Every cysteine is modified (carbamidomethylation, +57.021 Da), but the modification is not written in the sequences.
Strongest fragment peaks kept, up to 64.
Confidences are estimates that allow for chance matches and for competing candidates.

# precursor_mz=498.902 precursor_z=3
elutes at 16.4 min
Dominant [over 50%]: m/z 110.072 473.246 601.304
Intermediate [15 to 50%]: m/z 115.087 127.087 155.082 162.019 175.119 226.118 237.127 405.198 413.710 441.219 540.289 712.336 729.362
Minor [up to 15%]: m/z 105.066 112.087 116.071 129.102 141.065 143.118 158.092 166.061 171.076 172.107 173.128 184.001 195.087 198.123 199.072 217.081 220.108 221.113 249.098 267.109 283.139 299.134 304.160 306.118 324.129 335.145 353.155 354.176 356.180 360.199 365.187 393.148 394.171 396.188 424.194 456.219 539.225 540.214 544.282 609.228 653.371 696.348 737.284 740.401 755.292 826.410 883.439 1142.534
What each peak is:
175.119 y1
304.160 y2
441.219 y3
221.113 y3(2+)
540.289 y4
653.371 y5
740.401 y6
1142.534 y10
353.155 b3
539.225 b5
755.292 b7
158.092 y1-NH3
424.194 y3-NH3
199.072 b2-NH3
335.145 b3-H2O
393.148 b4-NH3
609.228 b6-NH3
737.284 b7-H2O
306.118 int(HGE-H2O)
324.129 int(HGE)
110.072 H immonium
112.087 R-NH3 immonium
Best candidate: SQHGESESIVHER, probability 0.99
Elemental formula: C60H95N21O24 | Calculated mass: 1493.6859 Da | Bonds covered: 8 of 12 | Measured neutral mass: 1493.684 Da

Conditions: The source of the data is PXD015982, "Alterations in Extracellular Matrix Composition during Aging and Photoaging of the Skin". Source organism: Homo sapiens. Sample conditions: material: skin, forearm (sun-exposed). enzyme=trypsin. The experiment used LTQ Orbitrap Velos as its mass spectrometer.